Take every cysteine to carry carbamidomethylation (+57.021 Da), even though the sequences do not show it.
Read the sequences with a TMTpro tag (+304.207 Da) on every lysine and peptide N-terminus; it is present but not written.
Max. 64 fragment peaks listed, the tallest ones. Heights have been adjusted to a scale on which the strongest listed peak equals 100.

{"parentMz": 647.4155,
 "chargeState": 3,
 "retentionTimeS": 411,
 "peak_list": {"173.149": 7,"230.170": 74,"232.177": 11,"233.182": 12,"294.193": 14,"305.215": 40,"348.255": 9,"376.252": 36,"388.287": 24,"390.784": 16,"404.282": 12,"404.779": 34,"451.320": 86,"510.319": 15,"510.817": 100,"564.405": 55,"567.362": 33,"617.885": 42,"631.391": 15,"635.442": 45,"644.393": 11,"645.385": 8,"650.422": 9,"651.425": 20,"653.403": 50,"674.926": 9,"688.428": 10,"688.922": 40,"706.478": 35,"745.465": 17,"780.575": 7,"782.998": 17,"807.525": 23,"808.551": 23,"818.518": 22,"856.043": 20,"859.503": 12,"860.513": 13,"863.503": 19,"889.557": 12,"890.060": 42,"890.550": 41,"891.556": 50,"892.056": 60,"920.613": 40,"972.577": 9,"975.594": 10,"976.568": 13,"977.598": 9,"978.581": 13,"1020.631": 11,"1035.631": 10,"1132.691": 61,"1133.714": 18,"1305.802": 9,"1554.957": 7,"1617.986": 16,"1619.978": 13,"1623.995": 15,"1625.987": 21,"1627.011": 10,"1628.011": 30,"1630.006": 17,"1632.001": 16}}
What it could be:
1. AKPDLTAALK [high]
Elemental formula: C70[13C]21H157N15[15N]6O23
Precursor mass error: -2.1 ppm
Matched intensity: 53%
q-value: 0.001
Protein: Glial fibrillary acidic protein (GFAP, P14136)
Location: 227-236
Organism: Homo sapiens
Observed mass: 1939.225 Da
Cleavage: one end was not made by the enzyme
Annotation: {"tag ion": 305.215, "a1": 348.255, "b1": 376.252, "b2²⁺": 404.779, "y1": 451.320, "b4²⁺": 510.817, "y2": 564.405, "b5²⁺": 567.362, "b6²⁺": 617.885, "y3": 635.442, "b7-H2O²⁺": 644.393, "int(KPD)": 645.385, "b7²⁺": 653.403, "b8²⁺": 688.922, "y4": 706.478, "b9²⁺": 745.465, "y9²⁺": 782.998, "y5": 807.525, "b2": 808.551, "y6": 920.613, "b4": 1020.631, "y7": 1035.631, "y8": 1132.691, "b5": 1133.714, "b7": 1305.802}

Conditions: Organism(s): Homo sapiens. Conditions of this sample: run type: fraction series; material: spinal cord tissue; extract: high-pH reversed-phase peptide fraction; fraction: 28. Digestion: trypsin. Acquisition details: instrument Orbitrap Astral, fragmentation HCD.